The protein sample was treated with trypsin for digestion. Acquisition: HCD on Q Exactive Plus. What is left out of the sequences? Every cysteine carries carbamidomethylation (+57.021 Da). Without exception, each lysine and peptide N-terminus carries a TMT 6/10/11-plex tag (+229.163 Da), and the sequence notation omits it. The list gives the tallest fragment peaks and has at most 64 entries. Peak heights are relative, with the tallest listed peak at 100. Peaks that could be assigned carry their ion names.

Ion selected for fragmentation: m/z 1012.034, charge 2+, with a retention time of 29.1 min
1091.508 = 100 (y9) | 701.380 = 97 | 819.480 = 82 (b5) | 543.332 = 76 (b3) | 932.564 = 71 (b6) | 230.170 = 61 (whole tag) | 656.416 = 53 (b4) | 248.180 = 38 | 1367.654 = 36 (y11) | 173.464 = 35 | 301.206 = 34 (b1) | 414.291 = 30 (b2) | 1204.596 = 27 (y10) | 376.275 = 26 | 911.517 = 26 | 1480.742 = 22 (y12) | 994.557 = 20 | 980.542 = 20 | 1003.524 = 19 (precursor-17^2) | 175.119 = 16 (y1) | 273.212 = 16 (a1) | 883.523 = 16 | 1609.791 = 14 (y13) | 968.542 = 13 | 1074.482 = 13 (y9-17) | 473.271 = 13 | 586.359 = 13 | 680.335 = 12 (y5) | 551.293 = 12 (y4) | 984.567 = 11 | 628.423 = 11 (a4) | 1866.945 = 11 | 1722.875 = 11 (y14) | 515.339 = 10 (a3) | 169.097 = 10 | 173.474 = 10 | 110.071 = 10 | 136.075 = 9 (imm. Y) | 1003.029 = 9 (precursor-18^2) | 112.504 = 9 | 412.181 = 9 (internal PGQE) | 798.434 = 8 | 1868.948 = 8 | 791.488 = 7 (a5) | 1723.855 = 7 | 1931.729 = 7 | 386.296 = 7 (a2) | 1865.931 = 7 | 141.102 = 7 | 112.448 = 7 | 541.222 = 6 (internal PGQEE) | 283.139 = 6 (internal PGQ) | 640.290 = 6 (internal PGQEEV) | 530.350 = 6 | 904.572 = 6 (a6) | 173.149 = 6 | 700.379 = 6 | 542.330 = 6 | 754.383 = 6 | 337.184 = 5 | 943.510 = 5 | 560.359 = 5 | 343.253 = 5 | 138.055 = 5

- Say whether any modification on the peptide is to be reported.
  No, none to report.

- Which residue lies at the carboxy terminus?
  R, that is, arginine.

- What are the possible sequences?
  ALEIYLPGQEEVYNR
How sure: 99%
Competing matches: nothing close

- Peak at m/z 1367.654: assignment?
  m/z 1367.654 is identified as y11, representing the last 11 residues (YLPGQEEVYNR), charge 1+.